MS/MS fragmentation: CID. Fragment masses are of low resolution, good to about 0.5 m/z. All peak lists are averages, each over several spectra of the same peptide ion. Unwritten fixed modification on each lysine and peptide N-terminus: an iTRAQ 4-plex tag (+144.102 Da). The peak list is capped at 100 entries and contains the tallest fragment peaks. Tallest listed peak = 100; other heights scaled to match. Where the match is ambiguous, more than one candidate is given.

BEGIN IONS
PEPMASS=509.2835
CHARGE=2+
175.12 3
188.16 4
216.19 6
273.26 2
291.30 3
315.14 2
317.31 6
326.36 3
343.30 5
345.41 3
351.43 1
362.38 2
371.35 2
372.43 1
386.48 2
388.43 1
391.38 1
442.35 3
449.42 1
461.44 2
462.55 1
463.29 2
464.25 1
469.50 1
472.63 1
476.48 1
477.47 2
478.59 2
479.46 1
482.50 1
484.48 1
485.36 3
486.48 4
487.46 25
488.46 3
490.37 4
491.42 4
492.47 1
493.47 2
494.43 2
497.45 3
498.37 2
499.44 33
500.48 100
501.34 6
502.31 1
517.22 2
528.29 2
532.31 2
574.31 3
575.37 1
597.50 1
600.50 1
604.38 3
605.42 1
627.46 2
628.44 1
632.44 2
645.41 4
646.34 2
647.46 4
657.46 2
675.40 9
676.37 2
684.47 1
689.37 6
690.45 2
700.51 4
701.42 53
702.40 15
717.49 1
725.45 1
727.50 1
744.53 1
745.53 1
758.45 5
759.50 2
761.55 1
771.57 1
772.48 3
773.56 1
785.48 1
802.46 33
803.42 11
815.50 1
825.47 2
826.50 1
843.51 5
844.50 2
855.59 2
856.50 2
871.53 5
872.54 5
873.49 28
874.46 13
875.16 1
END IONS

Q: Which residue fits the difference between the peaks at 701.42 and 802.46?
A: The residue mass of threonine (T) is 101.05, which matches the gap of 101.04.

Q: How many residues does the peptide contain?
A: 8 residues.

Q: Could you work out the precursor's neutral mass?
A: Take the m/z, subtract 1.00728, multiply what remains by 2, and you get 1016.552 Da.

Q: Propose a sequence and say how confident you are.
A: ATPNFPAR, secure, 99%

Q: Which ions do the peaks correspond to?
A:
- 175.12: y1
- 343.30: y3
- 490.37: y4
- 604.38: y5
- 701.42: y6
- 802.46: y7
- 216.19: b1
- 317.31: b2
- 528.29: b4
- 675.40: b5
- 772.48: b6
- 843.51: b7
- 188.16: a1
- 647.46: a5
- 500.48: prec-H2O²⁺
- 605.42: y5 iso1
- 676.37: b5 iso1
- 702.40: y6 iso1
- 773.56: b6 iso1
- 803.42: y7 iso1
- 844.50: b7 iso1

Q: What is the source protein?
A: Zeaxanthin epoxidase, chloroplastic (ZEP, Q9FGC7), residues 617 to 624.